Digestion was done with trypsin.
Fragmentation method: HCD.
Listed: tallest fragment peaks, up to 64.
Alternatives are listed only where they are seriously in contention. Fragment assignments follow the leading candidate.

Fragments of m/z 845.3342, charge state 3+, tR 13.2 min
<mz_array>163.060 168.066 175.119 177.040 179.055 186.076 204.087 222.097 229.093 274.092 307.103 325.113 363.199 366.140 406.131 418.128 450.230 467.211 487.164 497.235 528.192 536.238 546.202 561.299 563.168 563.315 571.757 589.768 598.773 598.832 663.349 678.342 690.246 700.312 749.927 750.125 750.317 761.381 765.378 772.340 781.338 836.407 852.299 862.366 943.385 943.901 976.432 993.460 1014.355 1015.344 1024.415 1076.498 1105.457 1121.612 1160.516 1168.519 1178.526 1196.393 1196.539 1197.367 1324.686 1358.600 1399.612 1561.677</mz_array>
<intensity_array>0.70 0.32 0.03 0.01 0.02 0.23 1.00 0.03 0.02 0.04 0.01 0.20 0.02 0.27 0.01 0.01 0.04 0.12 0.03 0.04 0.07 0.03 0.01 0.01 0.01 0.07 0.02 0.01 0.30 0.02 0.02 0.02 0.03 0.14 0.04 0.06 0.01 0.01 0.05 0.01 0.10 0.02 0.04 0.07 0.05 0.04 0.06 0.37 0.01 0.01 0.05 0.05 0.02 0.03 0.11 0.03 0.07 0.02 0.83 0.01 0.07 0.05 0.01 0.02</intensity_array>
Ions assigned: y1+ +R (175.12), y3+ +ST (363.20), y4+ +S (450.23), y5+ +I (563.32), y6+ +D (678.34), y7+ +S (765.38), b2+ +NN (229.09), ox HexNAc-2H2O (168.07), ox HexNAc-H2O (186.08), ox HexNAc (204.09), ox HexHexNAc (366.14), Y2+++ (467.21), Y0++ (497.24), ox Hex2HexNAc (528.19), Y1++ (598.77), Y2++ (700.31), Y3++ (781.34), Y4++ (862.37), Y5++ (943.39), Y0+ (993.46), Y1+ (1196.54), Y2+ (1399.61), Y3+ (1561.68)
Sequences that fit:
* N[Glycan:HexNAc2Hex7]NSDISSTR (very likely, 90%)
Elemental formula: C95H160N16O63 | Theoretical neutral mass: 2532.9808 Da | Cleavages seen: 6 of 8 | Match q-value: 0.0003 | Neutral mass: 2532.981 Da